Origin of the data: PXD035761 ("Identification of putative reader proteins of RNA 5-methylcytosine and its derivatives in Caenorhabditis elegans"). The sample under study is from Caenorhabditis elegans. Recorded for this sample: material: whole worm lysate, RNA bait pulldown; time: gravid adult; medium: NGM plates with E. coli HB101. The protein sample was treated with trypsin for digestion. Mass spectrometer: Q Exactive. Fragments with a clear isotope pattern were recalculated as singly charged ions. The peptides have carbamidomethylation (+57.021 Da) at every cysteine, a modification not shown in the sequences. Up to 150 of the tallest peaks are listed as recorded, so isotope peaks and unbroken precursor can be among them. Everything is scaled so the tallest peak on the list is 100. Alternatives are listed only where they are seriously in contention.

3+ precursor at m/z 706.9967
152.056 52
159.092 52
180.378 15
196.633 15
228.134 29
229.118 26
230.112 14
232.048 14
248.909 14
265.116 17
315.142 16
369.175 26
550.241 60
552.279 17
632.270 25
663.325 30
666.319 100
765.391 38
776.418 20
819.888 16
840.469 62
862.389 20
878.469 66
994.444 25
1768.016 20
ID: EYWQNYEVELVNYQNK
Certainty: 0.90
Other candidates: none
Modified residues: none; Protein match: Dynein heavy chain, cytoplasmic (dhc-1, Q19020); Protein's organism: Caenorhabditis elegans; Observed mass: 2117.968 Da; Order not fixed by the main ion series: E1-E9, Y13-K16
Assigned peaks: 666.319 = y5, 878.469 = y7, 159.092 = immonium W, 765.391 = y6, 552.279 = y4, 265.116 = a2